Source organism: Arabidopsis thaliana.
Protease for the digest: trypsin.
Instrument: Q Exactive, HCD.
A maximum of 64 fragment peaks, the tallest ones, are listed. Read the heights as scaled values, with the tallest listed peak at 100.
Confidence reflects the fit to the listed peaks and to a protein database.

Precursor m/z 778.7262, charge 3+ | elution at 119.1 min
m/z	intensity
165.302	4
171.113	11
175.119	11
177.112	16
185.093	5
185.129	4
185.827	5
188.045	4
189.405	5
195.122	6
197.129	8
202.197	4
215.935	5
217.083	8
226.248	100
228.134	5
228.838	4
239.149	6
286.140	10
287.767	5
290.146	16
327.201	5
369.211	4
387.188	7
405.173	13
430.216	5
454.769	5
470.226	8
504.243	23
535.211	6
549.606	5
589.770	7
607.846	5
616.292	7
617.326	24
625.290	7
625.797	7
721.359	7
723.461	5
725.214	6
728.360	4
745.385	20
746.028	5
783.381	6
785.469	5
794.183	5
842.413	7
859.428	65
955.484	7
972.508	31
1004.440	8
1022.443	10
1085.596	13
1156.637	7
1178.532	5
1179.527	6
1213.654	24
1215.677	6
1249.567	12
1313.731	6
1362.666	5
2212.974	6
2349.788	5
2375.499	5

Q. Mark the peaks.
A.
171.113	b2
175.119	y1
185.129	int. AL
217.083	int. DT
228.134	int. LN
286.140	b3
290.146	y2
387.188	b4
405.173	y3
430.216	y7^2+
470.226	b5-H2O
504.243	y4
616.292	b7
617.326	y5
728.360	y6-NH3
745.385	y6
859.428	y7
955.484	y8-NH3
972.508	y8
1004.440	b11-H2O
1022.443	b11
1085.596	y9
1156.637	y10
1178.532	b13
1179.527	b13 13C
1213.654	y11
1249.567	b14
1362.666	b15

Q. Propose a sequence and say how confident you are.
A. AVDTTGAGDSFVGALLNQIVDDR [near certain, 99%]

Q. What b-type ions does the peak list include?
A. b2, b3, b4, b7, b11, b13, b14 and b15.